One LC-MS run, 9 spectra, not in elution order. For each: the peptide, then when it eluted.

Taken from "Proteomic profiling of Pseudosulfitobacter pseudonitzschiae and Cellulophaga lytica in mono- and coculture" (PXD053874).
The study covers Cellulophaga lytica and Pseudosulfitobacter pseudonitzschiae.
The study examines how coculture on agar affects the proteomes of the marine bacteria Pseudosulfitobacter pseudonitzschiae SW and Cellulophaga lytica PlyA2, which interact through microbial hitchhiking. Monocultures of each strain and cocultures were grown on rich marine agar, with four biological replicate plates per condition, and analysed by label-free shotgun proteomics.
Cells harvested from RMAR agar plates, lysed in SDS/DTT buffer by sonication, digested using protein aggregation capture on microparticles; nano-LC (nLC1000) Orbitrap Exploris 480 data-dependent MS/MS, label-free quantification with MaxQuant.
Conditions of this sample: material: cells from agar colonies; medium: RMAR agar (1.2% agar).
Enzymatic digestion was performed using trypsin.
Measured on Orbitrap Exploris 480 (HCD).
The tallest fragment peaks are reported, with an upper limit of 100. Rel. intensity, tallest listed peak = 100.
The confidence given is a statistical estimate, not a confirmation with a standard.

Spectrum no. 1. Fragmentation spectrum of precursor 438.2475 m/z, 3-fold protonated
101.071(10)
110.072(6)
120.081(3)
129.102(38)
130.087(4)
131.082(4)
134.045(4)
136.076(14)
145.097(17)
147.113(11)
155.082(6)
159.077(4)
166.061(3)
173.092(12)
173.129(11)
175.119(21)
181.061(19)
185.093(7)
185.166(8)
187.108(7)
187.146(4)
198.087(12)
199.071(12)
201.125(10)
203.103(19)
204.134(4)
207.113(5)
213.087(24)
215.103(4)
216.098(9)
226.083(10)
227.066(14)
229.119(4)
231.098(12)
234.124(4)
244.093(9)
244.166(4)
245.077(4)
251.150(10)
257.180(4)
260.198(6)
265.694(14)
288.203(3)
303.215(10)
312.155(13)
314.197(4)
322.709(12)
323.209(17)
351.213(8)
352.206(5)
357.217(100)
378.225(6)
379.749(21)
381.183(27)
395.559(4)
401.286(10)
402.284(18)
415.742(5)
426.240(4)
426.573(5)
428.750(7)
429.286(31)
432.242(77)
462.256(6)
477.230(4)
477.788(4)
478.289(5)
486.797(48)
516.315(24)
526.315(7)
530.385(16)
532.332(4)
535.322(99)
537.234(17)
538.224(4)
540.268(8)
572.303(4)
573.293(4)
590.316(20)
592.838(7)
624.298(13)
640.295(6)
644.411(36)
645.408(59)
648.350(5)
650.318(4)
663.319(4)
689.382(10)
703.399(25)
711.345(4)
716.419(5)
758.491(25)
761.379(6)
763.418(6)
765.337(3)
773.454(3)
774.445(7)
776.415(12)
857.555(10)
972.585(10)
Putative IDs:
* QDPDVIDKVKR (0.99)
Annotated peaks: {"y1": 175.119, "y2": 303.215, "y3": 402.284, "y4": 530.385, "y4(2+)": 265.694, "y5": 645.408, "y5(2+)": 323.209, "y6": 758.491, "y6(2+)": 379.749, "y7": 857.555, "y7(2+)": 429.286, "y8": 972.585, "y8(2+)": 486.797, "y9(2+)": 535.322, "y9(3+)": 357.217, "y10(2+)": 592.838, "y10(3+)": 395.559, "b2": 244.093, "y4-NH3(2+)": 257.180, "y5-H2O(2+)": 314.197, "y8-H2O(2+)": 477.788, "y8-NH3(2+)": 478.289, "y9-H2O(2+)": 526.315, "b2-H2O": 226.083, "b2-NH3": 227.066, "b5-H2O": 537.234, "b5-NH3": 538.224, "b6-H2O": 650.318, "b7-H2O": 765.337, "a1": 101.071, "a2": 216.098, "prec-H2O(3+)": 432.242, "int. DP-CO": 185.093, "int. DV-CO": 187.108, "int. ID-CO": 201.125, "int. DP": 213.087, "int. DV": 215.103, "int. ID": 229.119, "int. PDV": 312.155, "int. PDVID": 540.268}
RT (min): 13.7

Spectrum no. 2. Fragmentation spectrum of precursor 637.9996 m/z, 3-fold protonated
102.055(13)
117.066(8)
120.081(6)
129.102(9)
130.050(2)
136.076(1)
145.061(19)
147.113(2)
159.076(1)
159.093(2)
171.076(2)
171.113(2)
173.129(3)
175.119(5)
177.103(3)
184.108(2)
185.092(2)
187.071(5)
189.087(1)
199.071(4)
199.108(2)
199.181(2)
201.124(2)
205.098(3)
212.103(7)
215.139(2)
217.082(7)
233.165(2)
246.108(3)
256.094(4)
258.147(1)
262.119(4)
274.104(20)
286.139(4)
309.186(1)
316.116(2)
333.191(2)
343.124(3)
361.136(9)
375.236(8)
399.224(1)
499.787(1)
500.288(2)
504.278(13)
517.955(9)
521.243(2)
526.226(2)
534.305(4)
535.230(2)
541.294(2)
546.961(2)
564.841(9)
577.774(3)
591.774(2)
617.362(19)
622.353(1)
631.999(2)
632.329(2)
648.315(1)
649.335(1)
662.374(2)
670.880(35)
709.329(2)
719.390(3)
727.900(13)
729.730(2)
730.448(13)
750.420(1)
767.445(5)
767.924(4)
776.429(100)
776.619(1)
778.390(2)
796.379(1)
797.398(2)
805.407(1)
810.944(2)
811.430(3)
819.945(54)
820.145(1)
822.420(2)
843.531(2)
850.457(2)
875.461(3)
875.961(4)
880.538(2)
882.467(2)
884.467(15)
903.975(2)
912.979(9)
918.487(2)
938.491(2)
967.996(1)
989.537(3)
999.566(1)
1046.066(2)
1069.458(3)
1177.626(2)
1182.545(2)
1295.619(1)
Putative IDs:
* SGESPNPDRELLIESLR (0.99)
Annotated peaks: {"y1": 175.119, "y3": 375.236, "y4": 504.278, "y5": 617.362, "y5(2+)": 309.186, "y6": 730.448, "y7": 843.531, "y9(2+)": 564.841, "y10(2+)": 622.353, "y11(2+)": 670.880, "y12(2+)": 727.900, "y13(2+)": 776.429, "y14(2+)": 819.945, "y15(2+)": 884.467, "y16(2+)": 912.979, "b2": 145.061, "b3": 274.104, "b4": 361.136, "b10": 1069.458, "b10(2+)": 535.230, "b11": 1182.545, "b11(2+)": 591.774, "b12": 1295.619, "b12(2+)": 648.315, "y11-NH3(2+)": 662.374, "y12-NH3(2+)": 719.390, "y14-H2O(2+)": 810.944, "y14-NH3(2+)": 811.430, "y15-H2O(2+)": 875.461, "y15-NH3(2+)": 875.961, "y16-H2O(2+)": 903.975, "b3-H2O": 256.094, "b4-H2O": 343.124, "b10-H2O(2+)": 526.226, "a2": 117.066, "a3": 246.108, "prec-H2O(3+)": 631.999, "prec-NH3(3+)": 632.329, "int. GE-CO": 159.076, "int. SL-CO": 173.129, "int. PN-CO": 184.108, "int. SP": 185.092, "int. GE": 187.071, "int. ES-CO": 189.087, "int. ES-H2O": 199.071, "int. SL": 201.124, "int. PN": 212.103, "int. ES": 217.082, "int. PNPDRE": 709.329, "imm. E": 102.055}
RT (min): 30.4

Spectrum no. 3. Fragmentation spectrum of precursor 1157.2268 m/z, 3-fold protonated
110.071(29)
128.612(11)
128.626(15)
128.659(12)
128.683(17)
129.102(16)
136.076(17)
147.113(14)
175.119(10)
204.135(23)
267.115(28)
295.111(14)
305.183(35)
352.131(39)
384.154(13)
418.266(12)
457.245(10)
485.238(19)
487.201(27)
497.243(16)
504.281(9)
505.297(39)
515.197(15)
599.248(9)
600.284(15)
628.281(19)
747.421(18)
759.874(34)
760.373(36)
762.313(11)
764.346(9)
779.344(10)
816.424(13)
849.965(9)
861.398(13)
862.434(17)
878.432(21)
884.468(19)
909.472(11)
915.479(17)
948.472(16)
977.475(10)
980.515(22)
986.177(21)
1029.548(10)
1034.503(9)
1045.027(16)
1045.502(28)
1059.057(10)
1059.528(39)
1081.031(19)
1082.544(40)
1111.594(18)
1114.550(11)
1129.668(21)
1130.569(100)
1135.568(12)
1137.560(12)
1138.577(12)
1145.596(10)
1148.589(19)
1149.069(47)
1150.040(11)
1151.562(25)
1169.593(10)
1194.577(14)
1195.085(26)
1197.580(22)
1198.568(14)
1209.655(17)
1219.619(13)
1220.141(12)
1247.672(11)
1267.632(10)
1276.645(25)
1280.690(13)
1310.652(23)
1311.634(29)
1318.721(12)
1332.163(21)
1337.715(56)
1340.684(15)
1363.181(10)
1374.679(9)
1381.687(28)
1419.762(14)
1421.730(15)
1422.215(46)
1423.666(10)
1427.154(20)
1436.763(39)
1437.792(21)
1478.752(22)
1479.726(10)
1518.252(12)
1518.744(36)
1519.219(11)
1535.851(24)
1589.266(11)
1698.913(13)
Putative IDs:
* MYGYLYQNTDKNFTVLHALDGYDEISLTGK (0.99)
Annotated peaks: {"y1": 147.113, "y2": 204.135, "y3": 305.183, "y4": 418.266, "y5": 505.297, "y7": 747.421, "y10": 1082.544, "y11": 1197.580, "y12": 1310.652, "y13": 1381.687, "y14": 1518.744, "y14(2+)": 759.874, "y15(2+)": 816.424, "b2": 295.111, "b3": 352.131, "b4": 515.197, "b5": 628.281, "b20(2+)": 1194.577, "y1-H2O": 129.102, "y23-NH3(2+)": 1267.632, "b14-H2O(2+)": 861.398, "a2": 267.115, "a4": 487.201, "a5": 600.284, "prec-NH3(3+)": 1151.562, "int. YGY": 384.154, "int. YGYL": 497.243, "imm. H": 110.071, "imm. Y": 136.076, "y14(2+) iso1": 760.373, "b20(2+) iso1": 1195.085}
Another precursor seems to contribute: GAENLMYVVGATKAEYLSEIR (2+, m/z 1157.59): y1 175.119, b5 485.238, y4 504.281, b7 779.344, y7 909.472, b9 977.475, b10 1034.503, y10 1209.655, y11 1280.690, y12 1337.715, y14 1535.851, y15 1698.913
RT (min): 41.6

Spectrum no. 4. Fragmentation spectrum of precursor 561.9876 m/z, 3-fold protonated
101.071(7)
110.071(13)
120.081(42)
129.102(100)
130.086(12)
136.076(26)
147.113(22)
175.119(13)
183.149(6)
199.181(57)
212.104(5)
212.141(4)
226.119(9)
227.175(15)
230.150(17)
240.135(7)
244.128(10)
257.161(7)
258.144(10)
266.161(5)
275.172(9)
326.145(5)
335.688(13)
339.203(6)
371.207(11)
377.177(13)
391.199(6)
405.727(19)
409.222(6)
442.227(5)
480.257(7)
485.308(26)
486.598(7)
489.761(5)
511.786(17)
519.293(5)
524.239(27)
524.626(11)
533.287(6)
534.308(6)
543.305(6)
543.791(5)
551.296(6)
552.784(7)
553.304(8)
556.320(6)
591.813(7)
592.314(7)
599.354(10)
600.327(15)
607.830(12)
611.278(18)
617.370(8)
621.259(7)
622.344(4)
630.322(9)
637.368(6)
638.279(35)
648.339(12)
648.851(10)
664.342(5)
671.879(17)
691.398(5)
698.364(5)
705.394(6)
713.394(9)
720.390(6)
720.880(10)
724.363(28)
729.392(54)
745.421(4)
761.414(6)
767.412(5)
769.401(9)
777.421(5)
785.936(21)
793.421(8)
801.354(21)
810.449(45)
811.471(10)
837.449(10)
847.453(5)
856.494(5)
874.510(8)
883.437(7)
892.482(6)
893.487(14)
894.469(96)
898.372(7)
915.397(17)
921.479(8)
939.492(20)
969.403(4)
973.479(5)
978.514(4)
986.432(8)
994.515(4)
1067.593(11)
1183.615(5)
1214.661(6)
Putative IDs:
* LLDKFKEPNNPLQK (0.99)
Annotated peaks: {"y1": 147.113, "y2": 275.172, "y4": 485.308, "y5": 599.354, "y6": 713.394, "y7": 810.449, "y7(2+)": 405.727, "y8": 939.492, "y9": 1067.593, "y10": 1214.661, "y10(2+)": 607.830, "y11(2+)": 671.879, "y12(2+)": 729.392, "y12(3+)": 486.598, "y13(2+)": 785.936, "b2": 227.175, "b5": 617.370, "b7": 874.510, "b9(2+)": 543.305, "b10(2+)": 600.327, "b11(2+)": 648.851, "b12(2+)": 705.394, "y1-H2O": 129.102, "y1-NH3": 130.086, "y2-H2O": 257.161, "y2-NH3": 258.144, "y7-NH3": 793.421, "y8-H2O": 921.479, "y12-H2O(2+)": 720.390, "y12-NH3(2+)": 720.880, "y13-NH3(2+)": 777.421, "b7-H2O": 856.494, "b10-NH3(2+)": 591.813, "a2": 199.181, "int. PN": 212.104, "int. DK": 244.128, "int. PNN": 326.145, "int. PLQ": 339.203, "int. DKF": 391.199, "int. DKFK": 519.293, "int. PNNPLQ": 664.342, "imm. Q": 101.071, "imm. F": 120.081, "b10-NH3(2+) iso1": 592.314}
RT (min): 22.8

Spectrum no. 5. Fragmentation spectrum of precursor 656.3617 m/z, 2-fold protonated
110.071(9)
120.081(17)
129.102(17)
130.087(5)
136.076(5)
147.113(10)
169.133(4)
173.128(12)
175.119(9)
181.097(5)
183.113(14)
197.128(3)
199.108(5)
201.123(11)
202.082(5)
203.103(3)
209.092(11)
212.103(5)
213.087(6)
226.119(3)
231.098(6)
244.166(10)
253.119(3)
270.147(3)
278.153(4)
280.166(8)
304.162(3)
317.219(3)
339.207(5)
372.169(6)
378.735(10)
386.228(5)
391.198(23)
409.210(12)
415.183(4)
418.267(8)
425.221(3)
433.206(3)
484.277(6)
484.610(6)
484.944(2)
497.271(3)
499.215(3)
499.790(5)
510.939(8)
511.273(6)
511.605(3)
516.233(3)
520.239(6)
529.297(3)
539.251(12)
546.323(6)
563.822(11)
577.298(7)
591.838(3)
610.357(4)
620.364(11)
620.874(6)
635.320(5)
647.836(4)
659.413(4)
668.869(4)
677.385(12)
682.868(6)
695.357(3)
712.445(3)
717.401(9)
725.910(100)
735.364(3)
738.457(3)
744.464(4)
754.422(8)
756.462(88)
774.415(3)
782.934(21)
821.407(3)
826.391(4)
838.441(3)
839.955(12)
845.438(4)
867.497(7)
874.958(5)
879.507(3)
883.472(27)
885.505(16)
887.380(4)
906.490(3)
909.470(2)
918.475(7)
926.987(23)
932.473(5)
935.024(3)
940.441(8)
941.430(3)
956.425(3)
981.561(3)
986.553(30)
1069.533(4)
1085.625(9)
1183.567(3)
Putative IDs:
* EPVTEPLQTGIK (0.99)
Annotated peaks: {"y1": 147.113, "y3": 317.219, "y4": 418.267, "y5": 546.323, "y6": 659.413, "y7": 756.462, "y7(2+)": 378.735, "y8": 885.505, "y9": 986.553, "y10": 1085.625, "y11(2+)": 591.838, "y1-H2O": 129.102, "y1-NH3": 130.087, "y5-NH3": 529.297, "y7-H2O": 738.457, "y8-H2O": 867.497, "b2-H2O": 209.092, "b4-H2O": 409.210, "a2": 199.108, "int. PLQTG": 497.271, "int. PLQTGI": 610.357}
RT (min): 23.0

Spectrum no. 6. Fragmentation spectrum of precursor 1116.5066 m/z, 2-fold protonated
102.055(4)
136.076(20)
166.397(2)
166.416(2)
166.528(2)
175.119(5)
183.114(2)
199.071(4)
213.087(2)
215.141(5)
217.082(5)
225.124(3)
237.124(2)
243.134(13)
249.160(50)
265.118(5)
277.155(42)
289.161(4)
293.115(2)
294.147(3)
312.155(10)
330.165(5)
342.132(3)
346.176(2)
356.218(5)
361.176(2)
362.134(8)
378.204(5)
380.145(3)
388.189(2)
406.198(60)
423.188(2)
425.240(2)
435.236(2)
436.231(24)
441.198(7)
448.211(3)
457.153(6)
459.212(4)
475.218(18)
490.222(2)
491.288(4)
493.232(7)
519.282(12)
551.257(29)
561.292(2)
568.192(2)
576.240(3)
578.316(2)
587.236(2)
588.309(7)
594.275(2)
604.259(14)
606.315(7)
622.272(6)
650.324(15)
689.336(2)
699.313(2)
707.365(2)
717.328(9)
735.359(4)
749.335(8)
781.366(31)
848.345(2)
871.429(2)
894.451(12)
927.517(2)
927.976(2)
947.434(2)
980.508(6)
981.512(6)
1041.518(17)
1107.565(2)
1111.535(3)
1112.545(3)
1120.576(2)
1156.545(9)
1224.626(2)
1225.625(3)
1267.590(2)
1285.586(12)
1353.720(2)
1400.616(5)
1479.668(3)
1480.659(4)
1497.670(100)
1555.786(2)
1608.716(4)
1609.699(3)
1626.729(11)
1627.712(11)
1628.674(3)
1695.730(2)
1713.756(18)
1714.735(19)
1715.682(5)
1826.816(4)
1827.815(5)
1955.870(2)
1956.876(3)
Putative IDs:
* YIELSEPDEDFIMVDFNR (0.90)
Annotated peaks: {"y1": 175.119, "y2": 289.161, "y3": 436.231, "y4": 551.257, "y5": 650.324, "y6": 781.366, "y7": 894.451, "y8": 1041.518, "y9": 1156.545, "y10": 1285.586, "y11": 1400.616, "y12": 1497.670, "y12(2+)": 749.335, "y14": 1713.756, "y15": 1826.816, "y16": 1955.870, "b2": 277.155, "b3": 406.198, "b4": 519.282, "b5": 606.315, "b6": 735.359, "b8": 947.434, "y12-H2O": 1479.668, "y14-H2O": 1695.730, "b3-H2O": 388.189, "b5-H2O": 588.309, "a2": 249.160, "a3": 378.204, "a5": 578.316, "a6": 707.365, "int. SE-H2O": 199.071, "int. PD": 213.087, "int. IE-CO": 215.141, "int. SE": 217.082, "int. IE-H2O": 225.124, "int. IE": 243.134, "int. ELS-H2O": 312.155, "int. ELS": 330.165, "int. EPD": 342.132, "int. IEL": 356.218, "int. PDED": 457.153, "int. ELSE": 459.212, "imm. E": 102.055, "imm. Y": 136.076, "y12-H2O iso1": 1480.659, "y15 iso1": 1827.815, "y16 iso1": 1956.876}
Another precursor seems to contribute: TYLLDASDKLMPFGMLPYR (2+, m/z 1116.07): b2 265.118, y3 435.236, b4 491.288, y8 980.508, y10 1224.626
RT (min): 45.6

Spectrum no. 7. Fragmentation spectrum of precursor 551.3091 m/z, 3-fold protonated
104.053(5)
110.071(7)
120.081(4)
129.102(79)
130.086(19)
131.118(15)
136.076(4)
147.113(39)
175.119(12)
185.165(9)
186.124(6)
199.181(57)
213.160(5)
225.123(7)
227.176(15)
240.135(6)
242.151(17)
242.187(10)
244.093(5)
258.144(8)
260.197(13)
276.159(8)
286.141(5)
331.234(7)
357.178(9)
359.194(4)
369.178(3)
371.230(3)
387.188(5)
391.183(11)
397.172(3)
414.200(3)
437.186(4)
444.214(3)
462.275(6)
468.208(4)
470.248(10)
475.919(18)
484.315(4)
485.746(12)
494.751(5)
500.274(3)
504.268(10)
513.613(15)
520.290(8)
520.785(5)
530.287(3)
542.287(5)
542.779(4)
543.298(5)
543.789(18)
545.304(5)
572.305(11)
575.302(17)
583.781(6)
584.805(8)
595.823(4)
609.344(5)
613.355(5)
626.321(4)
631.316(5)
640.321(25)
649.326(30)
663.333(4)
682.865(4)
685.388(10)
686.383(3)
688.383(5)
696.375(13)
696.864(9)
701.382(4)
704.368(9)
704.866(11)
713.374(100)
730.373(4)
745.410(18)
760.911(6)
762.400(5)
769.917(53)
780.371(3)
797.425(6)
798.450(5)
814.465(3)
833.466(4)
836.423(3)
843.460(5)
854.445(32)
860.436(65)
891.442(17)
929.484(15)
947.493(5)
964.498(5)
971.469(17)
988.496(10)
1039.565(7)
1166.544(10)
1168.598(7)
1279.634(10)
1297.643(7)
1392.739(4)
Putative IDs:
* ILKEEGKGTSFMAIK (0.99)
Annotated peaks: {"y1": 147.113, "y2": 260.197, "y3": 331.234, "y4": 462.275, "y5": 609.344, "y6": 696.375, "y7": 797.425, "y8": 854.445, "y10": 1039.565, "y10(2+)": 520.290, "y11": 1168.598, "y11(2+)": 584.805, "y12": 1297.643, "y12(2+)": 649.326, "y13(2+)": 713.374, "y13(3+)": 475.919, "y14(2+)": 769.917, "y14(3+)": 513.613, "b2": 227.176, "b4": 484.315, "b5": 613.355, "b11(2+)": 595.823, "b13(2+)": 696.864, "y1-H2O": 129.102, "y1-NH3": 130.086, "y2-H2O": 242.187, "y12-H2O": 1279.634, "y12-H2O(2+)": 640.321, "y13-H2O(2+)": 704.368, "y13-NH3(2+)": 704.866, "y14-H2O(2+)": 760.911, "a2": 199.181, "prec-H2O(3+)": 545.304, "int. GK": 186.124, "int. KE-H2O": 240.135, "int. KE": 258.144, "int. KEE-H2O": 369.178, "int. LKE": 371.230, "int. KEE": 387.188, "int. SFMA": 437.186, "int. LKEE": 500.274, "imm. M": 104.053, "imm. F": 120.081}
RT (min): 20.7

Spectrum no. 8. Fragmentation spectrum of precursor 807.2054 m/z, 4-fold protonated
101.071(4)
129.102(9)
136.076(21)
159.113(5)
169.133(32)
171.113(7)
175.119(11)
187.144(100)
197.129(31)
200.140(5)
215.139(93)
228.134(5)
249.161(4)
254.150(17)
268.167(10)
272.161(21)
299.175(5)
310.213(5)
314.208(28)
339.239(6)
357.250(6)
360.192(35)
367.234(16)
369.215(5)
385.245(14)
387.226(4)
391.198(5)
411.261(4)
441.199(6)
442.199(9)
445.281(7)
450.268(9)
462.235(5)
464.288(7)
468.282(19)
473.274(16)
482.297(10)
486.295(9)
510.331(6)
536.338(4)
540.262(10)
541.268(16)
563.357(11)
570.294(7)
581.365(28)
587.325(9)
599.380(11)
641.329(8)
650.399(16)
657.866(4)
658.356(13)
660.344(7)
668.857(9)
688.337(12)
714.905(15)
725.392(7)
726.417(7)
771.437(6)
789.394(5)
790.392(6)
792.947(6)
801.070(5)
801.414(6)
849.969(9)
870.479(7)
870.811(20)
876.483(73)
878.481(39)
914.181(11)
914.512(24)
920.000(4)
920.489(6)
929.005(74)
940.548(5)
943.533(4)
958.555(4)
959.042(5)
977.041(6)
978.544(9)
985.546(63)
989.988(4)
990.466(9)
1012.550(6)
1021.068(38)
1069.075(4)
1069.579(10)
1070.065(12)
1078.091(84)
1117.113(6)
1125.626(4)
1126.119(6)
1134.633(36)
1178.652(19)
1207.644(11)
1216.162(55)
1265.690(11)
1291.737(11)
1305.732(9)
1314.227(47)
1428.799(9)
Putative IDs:
* TLVATLPVYLNALTGNGVHLVTVNDYLAKR (0.99)
Annotated peaks: {"y1": 175.119, "y5": 650.399, "y8": 978.544, "y10": 1178.652, "y11": 1291.737, "y12": 1428.799, "y12(2+)": 714.905, "y14(2+)": 792.947, "y15(2+)": 849.969, "y16(2+)": 878.481, "y17(2+)": 929.005, "y18(2+)": 985.546, "y19(2+)": 1021.068, "y20(2+)": 1078.091, "y21(2+)": 1134.633, "y22(2+)": 1216.162, "y23(2+)": 1265.690, "y24(2+)": 1314.227, "y24(3+)": 876.483, "y25(3+)": 914.181, "b2": 215.139, "b3": 314.208, "b4": 385.245, "b5": 486.295, "b6": 599.380, "b9": 958.555, "y17-H2O(2+)": 920.000, "y17-NH3(2+)": 920.489, "y18-NH3(2+)": 977.041, "y19-NH3(2+)": 1012.550, "y20-H2O(2+)": 1069.075, "y20-NH3(2+)": 1069.579, "y21-H2O(2+)": 1125.626, "y21-NH3(2+)": 1126.119, "y22-NH3(2+)": 1207.644, "b2-H2O": 197.129, "b4-H2O": 367.234, "b5-H2O": 468.282, "b6-H2O": 581.365, "b9-H2O": 940.548, "b19-H2O(2+)": 959.042, "a2": 187.144, "a4": 357.250, "int. VA": 171.113, "int. AK": 200.140, "int. LN": 228.134, "int. VAT-H2O": 254.150, "int. VAT": 272.161, "int. LNA": 299.175, "int. LPV": 310.213, "int. PVY": 360.192, "int. YLN": 391.198, "int. TLPV": 411.261, "int. YLNA": 462.235, "int. LPVY": 473.274, "int. PVYLNA": 658.356, "imm. Y": 136.076, "y25(3+) iso1": 914.512}
RT (min): 49.4

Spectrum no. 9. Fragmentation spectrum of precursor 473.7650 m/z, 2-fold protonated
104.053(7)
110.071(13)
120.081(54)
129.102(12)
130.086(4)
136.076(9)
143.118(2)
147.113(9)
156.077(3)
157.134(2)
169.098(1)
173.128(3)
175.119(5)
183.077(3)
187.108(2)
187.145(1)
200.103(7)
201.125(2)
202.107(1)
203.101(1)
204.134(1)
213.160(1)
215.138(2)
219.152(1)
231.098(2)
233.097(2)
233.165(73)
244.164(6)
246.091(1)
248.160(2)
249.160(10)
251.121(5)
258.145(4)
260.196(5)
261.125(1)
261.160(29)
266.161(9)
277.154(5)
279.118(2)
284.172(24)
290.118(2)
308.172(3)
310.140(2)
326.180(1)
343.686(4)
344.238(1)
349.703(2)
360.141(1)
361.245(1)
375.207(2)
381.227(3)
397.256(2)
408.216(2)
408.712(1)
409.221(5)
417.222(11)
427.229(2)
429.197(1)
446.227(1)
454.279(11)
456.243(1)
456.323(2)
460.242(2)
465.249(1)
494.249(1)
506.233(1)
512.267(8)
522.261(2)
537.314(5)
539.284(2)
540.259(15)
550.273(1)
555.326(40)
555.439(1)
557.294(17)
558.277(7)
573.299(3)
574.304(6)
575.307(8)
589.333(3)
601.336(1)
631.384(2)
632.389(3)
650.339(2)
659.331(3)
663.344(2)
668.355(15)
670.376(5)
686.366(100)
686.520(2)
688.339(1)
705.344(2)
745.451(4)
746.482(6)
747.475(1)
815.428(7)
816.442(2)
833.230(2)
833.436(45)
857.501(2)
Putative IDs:
* LFMTGLHK (0.99)
Annotated peaks: {"y1": 147.113, "y2": 284.172, "y3": 397.256, "y4": 454.279, "y5": 555.326, "y6": 686.366, "y6(2+)": 343.686, "y7": 833.436, "y7(2+)": 417.222, "b2": 261.160, "b5": 550.273, "y1-H2O": 129.102, "y1-NH3": 130.086, "y2-H2O": 266.161, "y5-H2O": 537.314, "y6-H2O": 668.355, "y7-H2O": 815.428, "y7-H2O(2+)": 408.216, "y7-NH3(2+)": 408.712, "a2": 233.165, "prec-NH3(2+)": 465.249, "int. MT": 233.097, "int. FM-CO": 251.121, "int. FM": 279.118, "int. MTG": 290.118, "int. GLH": 308.172, "int. TGLH": 409.221, "imm. M": 104.053, "imm. H": 110.071, "imm. F": 120.081}
RT (min): 22.6